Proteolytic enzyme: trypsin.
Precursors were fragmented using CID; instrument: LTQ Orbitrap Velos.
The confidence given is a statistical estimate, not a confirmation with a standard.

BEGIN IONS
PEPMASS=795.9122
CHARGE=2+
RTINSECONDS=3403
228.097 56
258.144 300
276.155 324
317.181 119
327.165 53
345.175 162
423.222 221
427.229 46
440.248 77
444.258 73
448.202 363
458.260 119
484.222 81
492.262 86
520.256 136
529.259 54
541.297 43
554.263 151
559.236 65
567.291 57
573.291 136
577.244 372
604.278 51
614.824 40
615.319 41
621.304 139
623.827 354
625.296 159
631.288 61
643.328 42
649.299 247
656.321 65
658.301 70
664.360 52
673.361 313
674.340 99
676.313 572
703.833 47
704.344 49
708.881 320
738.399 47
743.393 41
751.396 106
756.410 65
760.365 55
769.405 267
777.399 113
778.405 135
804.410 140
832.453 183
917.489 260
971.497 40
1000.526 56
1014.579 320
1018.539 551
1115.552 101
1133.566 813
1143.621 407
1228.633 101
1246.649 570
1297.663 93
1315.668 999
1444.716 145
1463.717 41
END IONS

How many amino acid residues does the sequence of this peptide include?
Residue count: 15.

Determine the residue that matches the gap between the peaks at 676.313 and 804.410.
Taking the difference yields 128.097, in agreement with lysine (K), residue mass 128.095.

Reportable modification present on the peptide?
Yes, it carries deamidation on Q14.

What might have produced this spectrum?
SSAVLDTLKVEGDQ[+0.9840]K (99%)

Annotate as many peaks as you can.
b13 at 1315.668, y10 at 1133.566, y6 at 676.313, y11 at 1246.649, y9 at 1018.539, b11 at 1143.621, y5 at 577.244, y4 at 448.202, y11²⁺ at 623.827, y2 at 276.155, y13²⁺ at 708.881, b10 at 1014.579, y12²⁺ at 673.361, y2-H2O at 258.144, b8-H2O at 769.405, y8 at 917.489, b4 at 345.175, b14 at 1444.716, y7 at 804.410, b6 at 573.291, b5 at 458.260, a4 at 317.181, y11-H2O at 1228.633, y10-H2O at 1115.552, b7 at 674.340, b13-H2O at 1297.663, b5-H2O at 440.248, y6-H2O at 658.301, y5-H2O at 559.236, b7-H2O at 656.321, y10²⁺ at 567.291, y9-H2O at 1000.526, b3-H2O at 228.097, b4-H2O at 327.165, y12-H2O²⁺ at 664.360, y11-NH3²⁺ at 615.319, y14-H2O²⁺ at 743.393, y11-H2O²⁺ at 614.824

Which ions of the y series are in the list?
y2, y4, y5, y6, y7, y8, y9, y10, y11, y12 and y13.